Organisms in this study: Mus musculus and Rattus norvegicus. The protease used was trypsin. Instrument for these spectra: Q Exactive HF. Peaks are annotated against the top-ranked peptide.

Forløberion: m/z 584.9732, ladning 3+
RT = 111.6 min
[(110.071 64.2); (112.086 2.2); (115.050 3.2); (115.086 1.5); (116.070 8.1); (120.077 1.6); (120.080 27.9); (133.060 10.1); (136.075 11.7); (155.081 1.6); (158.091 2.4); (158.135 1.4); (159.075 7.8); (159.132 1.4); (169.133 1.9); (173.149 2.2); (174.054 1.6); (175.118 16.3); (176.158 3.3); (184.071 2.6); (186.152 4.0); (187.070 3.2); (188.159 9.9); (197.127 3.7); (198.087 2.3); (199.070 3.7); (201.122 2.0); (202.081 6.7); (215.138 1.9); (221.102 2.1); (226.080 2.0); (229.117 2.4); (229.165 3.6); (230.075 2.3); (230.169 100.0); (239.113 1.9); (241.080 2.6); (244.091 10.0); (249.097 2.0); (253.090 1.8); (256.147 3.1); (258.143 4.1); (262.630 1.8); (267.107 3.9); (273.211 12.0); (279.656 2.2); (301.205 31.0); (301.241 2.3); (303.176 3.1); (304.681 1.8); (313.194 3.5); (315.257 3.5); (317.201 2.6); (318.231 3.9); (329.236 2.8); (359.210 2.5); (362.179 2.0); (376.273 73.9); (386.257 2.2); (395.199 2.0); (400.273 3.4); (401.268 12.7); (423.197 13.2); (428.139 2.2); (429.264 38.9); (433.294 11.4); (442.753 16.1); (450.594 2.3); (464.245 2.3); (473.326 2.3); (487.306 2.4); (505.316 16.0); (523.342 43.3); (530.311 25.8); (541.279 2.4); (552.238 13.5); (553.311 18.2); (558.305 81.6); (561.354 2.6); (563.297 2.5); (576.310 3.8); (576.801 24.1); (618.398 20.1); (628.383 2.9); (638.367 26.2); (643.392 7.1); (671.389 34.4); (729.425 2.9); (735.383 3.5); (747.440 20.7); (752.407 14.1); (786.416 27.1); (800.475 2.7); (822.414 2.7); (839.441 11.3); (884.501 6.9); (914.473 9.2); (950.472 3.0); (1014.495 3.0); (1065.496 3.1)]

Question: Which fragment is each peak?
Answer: 376.273 (y1), 523.342 (y2), 638.367 (y3), 752.407 (y4), 839.441 (y5), 301.205 (b1), 429.264 (b2), 558.305 (b3), 671.389 (b4), 786.416 (b5), 914.473 (b6), 735.383 (y4-NH3), 822.414 (y5-NH3), 950.472 (y6-NH3), 1065.496 (y7-NH3), 541.279 (b3-NH3), 273.211 (a1), 401.268 (a2), 530.311 (a3), 643.392 (a4), 184.071 (int. SN-H2O), 201.122 (int. ID-CO), 202.081 (int. SN), 229.117 (int. ID), 230.075 (int. ND), 244.091 (int. DQ), 120.080 (imm. F), 230.169 (whole tag)

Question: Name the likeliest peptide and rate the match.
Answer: (tmt)-AQEIDQSNDFK(tmt)
Est. probability: 99%

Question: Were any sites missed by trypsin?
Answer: No missed sites.

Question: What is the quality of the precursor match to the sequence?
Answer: Expected m/z 584.9771; deviation -6.7 ppm.